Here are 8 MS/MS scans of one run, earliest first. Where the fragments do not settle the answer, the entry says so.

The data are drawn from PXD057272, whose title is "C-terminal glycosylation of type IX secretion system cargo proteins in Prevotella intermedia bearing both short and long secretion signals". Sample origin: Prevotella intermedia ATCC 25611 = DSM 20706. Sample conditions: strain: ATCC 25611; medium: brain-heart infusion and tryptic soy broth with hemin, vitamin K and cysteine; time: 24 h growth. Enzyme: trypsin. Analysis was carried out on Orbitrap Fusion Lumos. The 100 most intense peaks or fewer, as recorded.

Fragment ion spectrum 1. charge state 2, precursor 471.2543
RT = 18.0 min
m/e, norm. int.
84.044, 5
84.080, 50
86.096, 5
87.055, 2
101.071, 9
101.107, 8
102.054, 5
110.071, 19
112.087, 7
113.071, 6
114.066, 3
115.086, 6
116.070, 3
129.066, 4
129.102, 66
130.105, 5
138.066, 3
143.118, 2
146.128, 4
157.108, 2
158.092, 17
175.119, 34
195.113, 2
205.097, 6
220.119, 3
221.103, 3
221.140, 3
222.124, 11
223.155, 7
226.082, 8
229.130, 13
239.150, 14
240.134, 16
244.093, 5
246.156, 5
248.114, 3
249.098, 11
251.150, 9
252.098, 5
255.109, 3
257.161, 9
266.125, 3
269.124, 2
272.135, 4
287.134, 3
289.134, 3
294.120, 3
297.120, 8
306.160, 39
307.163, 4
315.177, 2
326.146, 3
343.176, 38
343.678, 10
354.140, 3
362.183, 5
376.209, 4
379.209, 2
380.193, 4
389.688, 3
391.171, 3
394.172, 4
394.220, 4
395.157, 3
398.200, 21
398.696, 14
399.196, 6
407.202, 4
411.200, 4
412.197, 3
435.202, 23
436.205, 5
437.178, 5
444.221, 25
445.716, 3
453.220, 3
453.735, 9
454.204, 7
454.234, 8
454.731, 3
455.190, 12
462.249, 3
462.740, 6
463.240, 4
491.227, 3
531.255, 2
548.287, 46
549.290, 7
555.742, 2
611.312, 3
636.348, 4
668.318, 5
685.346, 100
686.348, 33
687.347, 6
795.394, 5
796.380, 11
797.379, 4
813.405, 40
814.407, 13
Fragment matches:
mz,ion
175.119,y(1)
306.160,y(2)
435.202,y(3)
548.287,y(4)
685.346,y(5)
343.176,y(5)(2+)
813.405,y(6)
407.202,y(6)(2+)
257.161,b(2)
394.220,b(3)
636.348,b(5)
157.108,y(1)-H2O
158.092,y(1)-NH3
289.134,y(2)-NH3
531.255,y(4)-NH3
668.318,y(5)-NH3
795.394,y(6)-H2O
796.380,y(6)-NH3
398.200,y(6)-H2O(2+)
398.696,y(6)-NH3(2+)
239.150,b(2)-H2O
240.134,b(2)-NH3
376.209,b(3)-H2O
101.107,a(1)
462.249,prec-H2O(2+)
462.740,prec-NH3(2+)
223.155,int(HI-CO)
251.150,int(HI)
266.125,int(QH)
362.183,int(HIE-H2O)
379.209,int(QHI)
380.193,int(HIE)
84.044,E-H2O immonium
84.080,K-NH3 immonium
86.096,L/I immonium
101.071,Q immonium
102.054,E immonium
110.071,H immonium
112.087,R-NH3 immonium
307.163,y(2) iso1
343.678,y(5)(2+) iso1
399.196,y(6)-NH3(2+) iso1
436.205,y(3) iso1
463.240,prec-NH3(2+) iso1
549.290,y(4) iso1
686.348,y(5) iso1
687.347,y(5) iso2
797.379,y(6)-NH3 iso1
814.407,y(6) iso1
ID: KQHIEMR
Confidence: very high, 99%
Backbone bonds with an ion: 6 of 6; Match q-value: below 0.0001; Order not shown by the fragments: none

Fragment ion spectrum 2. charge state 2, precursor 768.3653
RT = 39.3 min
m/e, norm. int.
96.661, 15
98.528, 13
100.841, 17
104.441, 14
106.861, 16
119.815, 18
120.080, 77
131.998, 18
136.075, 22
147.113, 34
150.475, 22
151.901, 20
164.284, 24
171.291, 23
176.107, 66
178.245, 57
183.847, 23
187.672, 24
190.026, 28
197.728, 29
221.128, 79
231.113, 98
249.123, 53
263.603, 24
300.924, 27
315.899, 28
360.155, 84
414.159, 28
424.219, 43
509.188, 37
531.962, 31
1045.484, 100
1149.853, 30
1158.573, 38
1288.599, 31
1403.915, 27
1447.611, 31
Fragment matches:
mz,ion
147.113,y(1)
424.219,y(3)
1045.484,y(8)
1158.573,y(9)
249.123,b(2)
231.113,b(2)-H2O
360.155,b(3)-H2O
221.128,a(2)
509.188,int(TYDE)
120.080,F immonium
136.075,Y immonium
ID: FTEITYDEIYNK
Confidence: high, 90%
Backbone bonds with an ion: 5 of 11; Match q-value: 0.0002; Source protein: Uridylate kinase (pyrH, A0A2D3LJI7); Order not shown by the fragments: F1-T2, T5-I9, Y10-N11

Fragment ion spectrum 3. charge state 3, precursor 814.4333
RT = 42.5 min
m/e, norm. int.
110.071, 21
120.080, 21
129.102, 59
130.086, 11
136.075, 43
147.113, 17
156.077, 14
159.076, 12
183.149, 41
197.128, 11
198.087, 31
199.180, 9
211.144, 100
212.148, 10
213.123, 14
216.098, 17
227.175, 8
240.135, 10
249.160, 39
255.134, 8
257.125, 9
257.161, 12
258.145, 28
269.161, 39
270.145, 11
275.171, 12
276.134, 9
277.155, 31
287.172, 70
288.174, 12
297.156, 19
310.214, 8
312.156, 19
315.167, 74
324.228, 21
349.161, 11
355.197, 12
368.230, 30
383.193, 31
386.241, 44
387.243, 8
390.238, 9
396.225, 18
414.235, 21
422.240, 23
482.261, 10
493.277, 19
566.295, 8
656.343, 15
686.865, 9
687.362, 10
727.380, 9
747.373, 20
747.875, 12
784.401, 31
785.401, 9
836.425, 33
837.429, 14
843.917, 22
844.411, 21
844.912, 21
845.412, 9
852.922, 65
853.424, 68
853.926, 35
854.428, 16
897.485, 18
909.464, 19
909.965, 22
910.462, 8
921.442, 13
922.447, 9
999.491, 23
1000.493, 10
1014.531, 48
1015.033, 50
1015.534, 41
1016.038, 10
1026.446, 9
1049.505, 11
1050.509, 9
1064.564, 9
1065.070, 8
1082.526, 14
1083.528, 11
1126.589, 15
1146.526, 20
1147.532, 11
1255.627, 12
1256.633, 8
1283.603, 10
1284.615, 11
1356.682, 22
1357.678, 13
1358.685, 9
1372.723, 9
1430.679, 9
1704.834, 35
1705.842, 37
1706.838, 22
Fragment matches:
mz,ion
147.113,y(1)
275.171,y(2)
422.240,y(3)
493.277,y(4)
656.343,y(5)
727.380,y(6)
784.401,y(7)
897.485,y(8)
1126.589,y(10)
1255.627,y(11)
1356.682,y(12)
747.373,y(13)(2+)
1704.834,y(15)
852.922,y(15)(2+)
909.464,y(16)(2+)
1014.531,y(18)(2+)
159.076,b(2)
216.098,b(3)
315.167,b(4)
414.235,b(5)
129.102,y(1)-H2O
130.086,y(1)-NH3
257.161,y(2)-H2O
258.145,y(2)-NH3
843.917,y(15)-H2O(2+)
198.087,b(3)-H2O
297.156,b(4)-H2O
396.225,b(5)-H2O
287.172,a(4)
386.241,a(5)
183.149,int(PI-CO)
197.128,int(VP)
199.180,int(II-CO)
211.144,int(PI)
227.175,int(II)
276.134,int(FQ)
310.214,int(VPI)
324.228,int(PII)
349.161,int(PNH)
110.071,H immonium
120.080,F immonium
136.075,Y immonium
212.148,int(PI) iso1
288.174,a(4) iso1
387.243,a(5) iso1
747.875,y(13)(2+) iso1
785.401,y(7) iso1
844.411,y(15)-H2O(2+) iso1
844.912,y(15)-H2O(2+) iso2
845.412,y(15)-H2O(2+) iso3
853.424,y(15)(2+) iso1
853.926,y(15)(2+) iso2
854.428,y(15)(2+) iso3
909.965,y(16)(2+) iso1
910.462,y(16)(2+) iso2
1015.033,y(18)(2+) iso1
1015.534,y(18)(2+) iso2
1016.038,y(18)(2+) iso3
1256.633,y(11) iso1
1357.678,y(12) iso1
1358.685,y(12) iso2
1705.842,y(15) iso1
1706.838,y(15) iso2
ID: GTGVVPIIPNHTETQLGAYAFQK
Confidence: very high, 99%
Backbone bonds with an ion: 18 of 22; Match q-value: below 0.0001; Order not shown by the fragments: G1-T2, P6-I7, P9-N10, T14-Q15

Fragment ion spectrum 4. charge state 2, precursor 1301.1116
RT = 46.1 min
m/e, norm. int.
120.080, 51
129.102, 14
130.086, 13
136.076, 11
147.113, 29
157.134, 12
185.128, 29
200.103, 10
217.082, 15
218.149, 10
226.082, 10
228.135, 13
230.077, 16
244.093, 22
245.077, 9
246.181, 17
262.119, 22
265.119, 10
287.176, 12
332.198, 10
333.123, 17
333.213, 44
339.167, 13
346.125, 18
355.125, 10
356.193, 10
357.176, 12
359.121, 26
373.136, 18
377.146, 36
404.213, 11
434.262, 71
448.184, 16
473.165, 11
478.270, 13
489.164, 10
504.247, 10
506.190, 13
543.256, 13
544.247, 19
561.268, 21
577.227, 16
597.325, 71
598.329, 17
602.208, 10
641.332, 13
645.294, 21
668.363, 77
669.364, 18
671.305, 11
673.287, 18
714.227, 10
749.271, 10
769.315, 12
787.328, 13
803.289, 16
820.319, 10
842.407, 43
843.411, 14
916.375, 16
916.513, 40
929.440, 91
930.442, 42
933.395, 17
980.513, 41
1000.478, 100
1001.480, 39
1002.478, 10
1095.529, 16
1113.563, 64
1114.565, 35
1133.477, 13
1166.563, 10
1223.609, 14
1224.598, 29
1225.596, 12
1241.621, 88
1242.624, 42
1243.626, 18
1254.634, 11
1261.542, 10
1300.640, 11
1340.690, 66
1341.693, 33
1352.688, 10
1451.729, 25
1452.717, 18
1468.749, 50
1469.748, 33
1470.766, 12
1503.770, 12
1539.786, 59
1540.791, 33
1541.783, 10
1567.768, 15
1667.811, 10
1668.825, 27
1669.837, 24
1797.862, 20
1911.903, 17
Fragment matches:
mz,ion
147.113,y(1)
478.270,y(4)
641.332,y(5)
980.513,y(8)
1352.688,y(12)
1567.768,y(15)
217.082,b(2)
346.125,b(3)
129.102,y(1)-H2O
130.086,y(1)-NH3
916.513,y(8)-CH4SO
1503.770,y(15)-CH4SO
136.076,Y immonium
ID: TDEIDESMLGGTSVADPELYAM(+15.99)LK
Confidence: high, 90%
Backbone bonds with an ion: 8 of 23; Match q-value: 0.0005; Source protein: DNA helicase RecQ (recQ, A0A2D3NBG5); Order not shown by the fragments: T1-D2, I4-L9, G10-T12, S13-D16, P17-L19, A21-L23

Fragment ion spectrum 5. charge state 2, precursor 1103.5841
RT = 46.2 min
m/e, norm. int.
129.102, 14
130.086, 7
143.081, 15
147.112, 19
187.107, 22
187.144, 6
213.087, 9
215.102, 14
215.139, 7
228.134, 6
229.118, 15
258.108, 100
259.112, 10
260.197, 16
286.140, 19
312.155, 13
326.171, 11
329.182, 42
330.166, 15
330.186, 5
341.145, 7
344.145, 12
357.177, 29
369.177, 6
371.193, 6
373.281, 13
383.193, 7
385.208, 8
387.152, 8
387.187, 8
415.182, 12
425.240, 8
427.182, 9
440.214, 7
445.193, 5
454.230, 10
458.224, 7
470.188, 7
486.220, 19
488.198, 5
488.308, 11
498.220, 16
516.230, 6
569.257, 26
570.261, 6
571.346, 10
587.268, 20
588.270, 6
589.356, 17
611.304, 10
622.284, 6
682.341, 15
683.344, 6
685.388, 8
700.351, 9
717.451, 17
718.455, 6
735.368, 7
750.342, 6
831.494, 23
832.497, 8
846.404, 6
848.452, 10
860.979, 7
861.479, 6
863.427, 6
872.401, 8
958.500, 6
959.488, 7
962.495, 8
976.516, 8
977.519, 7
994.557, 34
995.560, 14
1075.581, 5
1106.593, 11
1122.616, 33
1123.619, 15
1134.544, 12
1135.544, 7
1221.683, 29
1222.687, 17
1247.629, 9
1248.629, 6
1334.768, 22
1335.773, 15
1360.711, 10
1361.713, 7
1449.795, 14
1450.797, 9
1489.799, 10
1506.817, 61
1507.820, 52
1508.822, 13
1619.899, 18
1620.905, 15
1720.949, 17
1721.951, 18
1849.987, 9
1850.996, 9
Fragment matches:
mz,ion
147.112,y(1)
260.197,y(2)
373.281,y(3)
488.308,y(4)
589.356,y(5)
717.451,y(6)
831.494,y(7)
994.557,y(8)
1122.616,y(9)
1221.683,y(10)
1334.768,y(11)
1449.795,y(12)
1506.817,y(13)
1619.899,y(14)
1720.949,y(15)
860.979,y(15)(2+)
1849.987,y(16)
143.081,b(2)
258.108,b(3)
357.177,b(4)
486.220,b(5)
587.268,b(6)
700.351,b(7)
872.401,b(9)
129.102,y(1)-H2O
130.086,y(1)-NH3
571.346,y(5)-H2O
1489.799,y(13)-NH3
569.257,b(6)-H2O
682.341,b(7)-H2O
329.182,a(4)
458.224,a(5)
187.107,int(DV-CO)
187.144,int(TL-CO)
215.102,int(DV)
215.139,int(TL)
228.134,int(VQ)
229.118,int(VE)
286.140,int(ADV)
312.155,int(VET-H2O)
330.166,int(VET)
344.145,int(DVE)
385.208,int(GDLV)
387.187,int(TLGD)
415.182,int(ADVE)
445.193,int(DVET)
259.112,b(3) iso1
330.186,a(4) iso1
570.261,b(6)-H2O iso1
588.270,b(6) iso1
683.344,b(7)-H2O iso1
718.455,y(6) iso1
832.497,y(7) iso1
861.479,y(15)(2+) iso1
995.560,y(8) iso1
1123.619,y(9) iso1
1222.687,y(10) iso1
1335.773,y(11) iso1
1450.797,y(12) iso1
1507.820,y(13) iso1
1508.822,y(13) iso2
1620.905,y(14) iso1
1721.951,y(15) iso1
1850.996,y(16) iso1
ID: AADVETLGDLVQYNKTDLLK
Confidence: very high, 99%
Backbone bonds with an ion: 18 of 19; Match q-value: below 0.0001; Source protein: DNA-directed RNA polymerase subunit alpha (rpoA, A0A2G8I966); Order not shown by the fragments: none

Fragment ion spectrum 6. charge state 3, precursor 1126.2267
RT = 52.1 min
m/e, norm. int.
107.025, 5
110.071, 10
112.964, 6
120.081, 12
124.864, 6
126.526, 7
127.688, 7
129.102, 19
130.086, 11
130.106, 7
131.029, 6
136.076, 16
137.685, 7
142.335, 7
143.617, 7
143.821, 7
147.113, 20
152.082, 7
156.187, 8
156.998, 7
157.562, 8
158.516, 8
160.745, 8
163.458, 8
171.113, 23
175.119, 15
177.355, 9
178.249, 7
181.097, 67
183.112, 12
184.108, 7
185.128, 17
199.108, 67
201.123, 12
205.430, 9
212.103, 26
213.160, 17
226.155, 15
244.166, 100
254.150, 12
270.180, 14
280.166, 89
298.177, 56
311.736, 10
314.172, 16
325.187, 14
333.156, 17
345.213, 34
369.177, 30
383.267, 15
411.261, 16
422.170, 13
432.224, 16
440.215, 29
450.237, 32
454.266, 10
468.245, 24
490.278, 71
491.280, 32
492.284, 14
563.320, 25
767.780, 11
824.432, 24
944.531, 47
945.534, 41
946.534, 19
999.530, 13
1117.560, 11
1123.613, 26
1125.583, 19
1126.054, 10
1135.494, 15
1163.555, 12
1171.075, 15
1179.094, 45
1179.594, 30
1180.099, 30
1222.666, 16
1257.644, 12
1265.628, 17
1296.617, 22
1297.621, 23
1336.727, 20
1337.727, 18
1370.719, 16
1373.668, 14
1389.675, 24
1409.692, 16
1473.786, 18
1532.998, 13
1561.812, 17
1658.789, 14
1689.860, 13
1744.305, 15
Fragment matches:
mz,ion
147.113,y(1)
244.166,y(2)
345.213,y(3)
563.320,y(5)
824.432,y(7)
1123.613,y(10)
1336.727,y(12)
1473.786,y(13)
1689.860,y(15)
1179.094,y(21)(2+)
1389.675,y(25)(2+)
1117.560,b(11)
129.102,y(1)-H2O
130.086,y(1)-NH3
226.155,y(2)-H2O
369.177,b(4)-H2O
468.245,b(5)-H2O
280.166,int(PTV-H2O)
298.177,int(PTV)
325.187,int(PNL)
333.156,int(FNA)
411.261,int(PTVL)
422.170,int(SYGN)
432.224,int(VFNA)
440.215,int(PNLD)
110.071,H immonium
120.081,F immonium
136.076,Y immonium
1179.594,y(21)(2+) iso1
1180.099,y(21)(2+) iso2
1337.727,y(12) iso1
ID: STPTVLSYGNPNLDVEESHNVSLVFNAFTPK
Confidence: high, 90%
Backbone bonds with an ion: 12 of 30; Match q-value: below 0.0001; Order not shown by the fragments: S1-L6, S7-N10, N12-E16, E17-S18, N20-V21, S22-V24, F25-N26, A27-F28

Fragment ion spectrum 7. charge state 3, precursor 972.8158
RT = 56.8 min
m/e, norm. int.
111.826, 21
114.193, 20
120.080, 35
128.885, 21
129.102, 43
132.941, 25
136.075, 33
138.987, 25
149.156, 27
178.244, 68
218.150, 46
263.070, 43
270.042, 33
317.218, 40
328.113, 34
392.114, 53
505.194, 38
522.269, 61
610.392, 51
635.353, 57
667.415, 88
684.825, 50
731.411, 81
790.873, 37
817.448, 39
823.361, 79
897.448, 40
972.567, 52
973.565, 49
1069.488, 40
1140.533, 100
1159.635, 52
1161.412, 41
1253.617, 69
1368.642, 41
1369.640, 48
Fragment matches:
mz,ion
218.150,y(2)
317.218,y(3)
731.411,y(7)
1159.635,y(11)
522.269,b(5)
635.353,b(6)
897.448,b(8)
1069.488,b(10)
1140.533,b(11)
1253.617,b(12)
1368.642,b(13)
684.825,b(13)(2+)
610.392,y(6)-CH4SO
667.415,y(7)-CH4SO
129.102,a(2)
263.070,int(DM(+15.99))
392.114,int(DM(+15.99)E)
505.194,int(LDM(+15.99)E)
120.080,F immonium
1369.640,b(13) iso1
ID: VGDHLLFDDGALDM(+15.99)EIIESVGPM(+15.99)LVAK
Confidence: high, 90%
Backbone bonds with an ion: 11 of 26; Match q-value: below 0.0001; Order not shown by the fragments: V1-L5, F7-D8, D9-G10, M14-I16, I17-V20, G21-L24, A26-K27

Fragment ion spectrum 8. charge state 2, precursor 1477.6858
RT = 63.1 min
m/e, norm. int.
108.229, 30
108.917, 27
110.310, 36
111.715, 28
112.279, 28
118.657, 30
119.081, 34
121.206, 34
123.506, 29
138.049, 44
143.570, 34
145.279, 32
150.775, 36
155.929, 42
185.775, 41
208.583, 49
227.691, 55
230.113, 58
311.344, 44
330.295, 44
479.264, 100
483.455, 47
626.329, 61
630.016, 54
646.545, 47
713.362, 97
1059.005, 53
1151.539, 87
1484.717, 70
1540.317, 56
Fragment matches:
mz,ion
479.264,y(5)
626.329,y(6)
713.362,y(7)
1151.539,y(11)
1484.717,y(14)
230.113,b(2)
ID: TQYGLGDGSYLSDLSFVTSSYSFGFGAK
Confidence: low, 60%